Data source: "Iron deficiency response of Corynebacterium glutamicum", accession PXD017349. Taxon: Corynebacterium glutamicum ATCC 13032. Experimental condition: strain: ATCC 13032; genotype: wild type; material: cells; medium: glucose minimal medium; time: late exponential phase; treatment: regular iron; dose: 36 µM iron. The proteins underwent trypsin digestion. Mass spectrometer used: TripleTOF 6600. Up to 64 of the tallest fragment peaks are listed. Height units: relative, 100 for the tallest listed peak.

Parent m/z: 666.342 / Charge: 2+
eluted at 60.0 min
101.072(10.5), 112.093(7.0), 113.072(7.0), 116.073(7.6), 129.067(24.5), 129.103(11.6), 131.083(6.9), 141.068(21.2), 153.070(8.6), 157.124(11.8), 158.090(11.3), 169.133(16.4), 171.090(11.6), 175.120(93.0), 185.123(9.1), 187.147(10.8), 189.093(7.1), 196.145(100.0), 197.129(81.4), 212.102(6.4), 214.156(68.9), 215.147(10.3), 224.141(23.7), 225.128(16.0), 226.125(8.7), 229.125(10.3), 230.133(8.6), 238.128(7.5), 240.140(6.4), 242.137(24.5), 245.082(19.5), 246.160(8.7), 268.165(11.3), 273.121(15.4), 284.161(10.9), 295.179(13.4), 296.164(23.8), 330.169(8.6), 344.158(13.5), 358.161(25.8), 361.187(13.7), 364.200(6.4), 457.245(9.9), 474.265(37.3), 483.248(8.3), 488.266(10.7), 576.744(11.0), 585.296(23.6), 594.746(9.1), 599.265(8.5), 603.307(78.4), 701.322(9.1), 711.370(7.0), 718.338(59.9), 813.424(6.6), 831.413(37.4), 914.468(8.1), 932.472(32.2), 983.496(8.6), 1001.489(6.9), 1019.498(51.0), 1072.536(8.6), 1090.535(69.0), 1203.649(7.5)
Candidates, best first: {"QLASTLDELADR": "99%"}
Chemical formula: C55H94N16O22
Theoretical neutral mass: 1330.6729 Da
Explained intensity: 59%
Protein match: DUF3618 domain-containing protein (Cgl2488, Q8NMS7)
Protein positions: 18-29
Order not fixed by the main ion series: Q1-L2, A10-D11
Explained peaks: 175.120 y1, 361.187 y3, 474.265 y4, 603.307 y5, 718.338 y6, 831.413 y7, 932.472 y8, 1019.498 y9, 1090.535 y10, 158.090 y1-NH3, 273.121 y2-NH3, 344.158 y3-NH3, 457.245 y4-NH3, 585.296 y5-H2O, 701.322 y6-NH3, 813.424 y7-H2O, 914.468 y8-H2O, 1001.489 y9-H2O, 1072.536 y10-H2O, 224.141 b2-H2O, 225.128 b2-NH3, 295.179 b3-H2O, 296.164 b3-NH3, 483.248 b5-H2O, 711.370 b7-H2O, 101.072 a1, 214.156 a2, 358.161 internal LDE